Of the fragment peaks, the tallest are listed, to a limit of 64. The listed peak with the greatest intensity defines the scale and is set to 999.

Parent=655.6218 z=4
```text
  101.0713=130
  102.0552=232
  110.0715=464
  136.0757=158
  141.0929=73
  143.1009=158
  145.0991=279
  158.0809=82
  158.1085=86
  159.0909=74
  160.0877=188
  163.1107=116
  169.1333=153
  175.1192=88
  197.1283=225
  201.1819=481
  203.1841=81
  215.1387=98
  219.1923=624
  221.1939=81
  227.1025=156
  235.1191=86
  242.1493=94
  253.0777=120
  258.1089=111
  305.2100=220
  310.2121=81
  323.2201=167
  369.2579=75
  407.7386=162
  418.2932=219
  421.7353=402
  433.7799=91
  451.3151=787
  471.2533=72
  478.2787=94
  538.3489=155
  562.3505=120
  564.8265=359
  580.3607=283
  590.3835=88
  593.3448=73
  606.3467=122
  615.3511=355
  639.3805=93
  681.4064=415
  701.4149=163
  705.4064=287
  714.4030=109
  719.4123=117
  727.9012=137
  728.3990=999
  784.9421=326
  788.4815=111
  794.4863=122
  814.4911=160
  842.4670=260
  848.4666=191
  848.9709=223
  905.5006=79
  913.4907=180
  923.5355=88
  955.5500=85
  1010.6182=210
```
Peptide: (+304.21)-K(+304.21)EFDTPELQELTEK(+304.21)
Assignment confidence: 0.99
Mods: an iTRAQ 8-plex tag on the N-terminus, an iTRAQ 8-plex tag on K1 and an iTRAQ 8-plex tag on K14; Molecular formula: C96[13C]21H191N26[15N]3O37; Share of listed intensity explained: 40%; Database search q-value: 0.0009; Protein: Tyrosine--tRNA ligase (C7M84_002630, A0A3R7MJV2); Position in protein: 418-431; Precursor neutral mass: 2618.458 Da
What each peak is: 451.3151 y1; 580.3607 y2; 681.4064 y3; 794.4863 y4; 923.5355 y5; 369.2579 b1++; 433.7799 b2++; 564.8265 b4++; 615.3511 b5++; 728.3990 b7++; 784.9421 b8++; 848.9709 b9++; 913.4907 b10++; 562.3505 y2-H2O; 606.3467 b5-H2O++; 101.0713 imm Q; 102.0552 imm E; 305.2100 cleaved tag
Likely co-fragmented peptide: (+304.21)-LATDHIPVLYSK(+304.21), charge 3, m/z 655.72; its peaks: 538.3489 y2; 590.3835 b3; 701.4149 y3; 705.4064 b4; 814.4911 y4; 842.4670 b5; 955.5500 b6; 1010.6182 y6

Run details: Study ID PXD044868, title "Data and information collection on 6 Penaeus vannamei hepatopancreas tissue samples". The sample comes from Penaeus vannamei. The enzyme used for digestion was trypsin. Tandem mass spectra were obtained on Q Exactive HF.